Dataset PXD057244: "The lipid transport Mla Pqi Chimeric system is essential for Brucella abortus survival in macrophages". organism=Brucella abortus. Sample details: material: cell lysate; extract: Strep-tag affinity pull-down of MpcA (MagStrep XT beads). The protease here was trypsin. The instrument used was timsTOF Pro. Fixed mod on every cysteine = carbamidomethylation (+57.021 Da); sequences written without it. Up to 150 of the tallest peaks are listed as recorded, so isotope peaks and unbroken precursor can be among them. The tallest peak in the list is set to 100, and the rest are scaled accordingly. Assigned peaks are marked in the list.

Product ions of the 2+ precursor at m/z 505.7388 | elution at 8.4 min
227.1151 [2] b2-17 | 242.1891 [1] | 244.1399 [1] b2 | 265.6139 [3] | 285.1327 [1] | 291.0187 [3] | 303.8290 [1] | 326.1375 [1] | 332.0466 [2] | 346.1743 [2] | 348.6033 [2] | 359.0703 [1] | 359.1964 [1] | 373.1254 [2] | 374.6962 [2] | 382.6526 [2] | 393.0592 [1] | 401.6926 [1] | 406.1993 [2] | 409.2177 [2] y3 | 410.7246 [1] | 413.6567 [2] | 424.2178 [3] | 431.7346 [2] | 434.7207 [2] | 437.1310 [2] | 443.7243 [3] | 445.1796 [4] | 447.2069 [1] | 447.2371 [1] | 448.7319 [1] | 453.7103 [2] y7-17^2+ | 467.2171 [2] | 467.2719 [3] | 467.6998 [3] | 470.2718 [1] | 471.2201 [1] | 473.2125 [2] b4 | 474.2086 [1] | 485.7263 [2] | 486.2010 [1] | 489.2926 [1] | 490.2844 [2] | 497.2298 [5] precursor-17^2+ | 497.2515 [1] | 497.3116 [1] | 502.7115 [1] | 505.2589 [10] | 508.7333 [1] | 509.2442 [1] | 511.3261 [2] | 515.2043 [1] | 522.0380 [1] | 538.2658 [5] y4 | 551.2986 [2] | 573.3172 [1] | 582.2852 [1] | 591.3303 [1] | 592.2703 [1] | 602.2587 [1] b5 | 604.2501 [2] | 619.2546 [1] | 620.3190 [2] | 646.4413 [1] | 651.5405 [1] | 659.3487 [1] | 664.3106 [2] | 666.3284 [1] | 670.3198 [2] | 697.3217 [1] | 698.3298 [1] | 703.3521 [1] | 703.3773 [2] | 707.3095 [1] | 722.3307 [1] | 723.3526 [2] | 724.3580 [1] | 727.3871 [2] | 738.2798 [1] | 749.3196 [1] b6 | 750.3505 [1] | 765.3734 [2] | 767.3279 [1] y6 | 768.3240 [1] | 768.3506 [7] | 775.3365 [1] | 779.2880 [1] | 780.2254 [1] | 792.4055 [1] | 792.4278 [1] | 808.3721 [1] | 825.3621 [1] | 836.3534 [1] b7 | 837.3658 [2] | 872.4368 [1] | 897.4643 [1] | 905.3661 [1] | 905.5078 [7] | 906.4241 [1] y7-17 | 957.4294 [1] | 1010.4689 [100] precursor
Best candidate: SRNDEFSR [90%]
Modifications: none
Elemental formula: C40H63N15O16
Monoisotopic mass: 1009.4577 Da
Error: +5.3 ppm
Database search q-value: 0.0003
Measured neutral mass: 1009.463 Da
Another precursor seems to contribute: IKADGTYNK (2+), giving 242.19 (b2), 424.22 (y3), 582.29 (y5), 697.32 (y6), 768.35 (y7)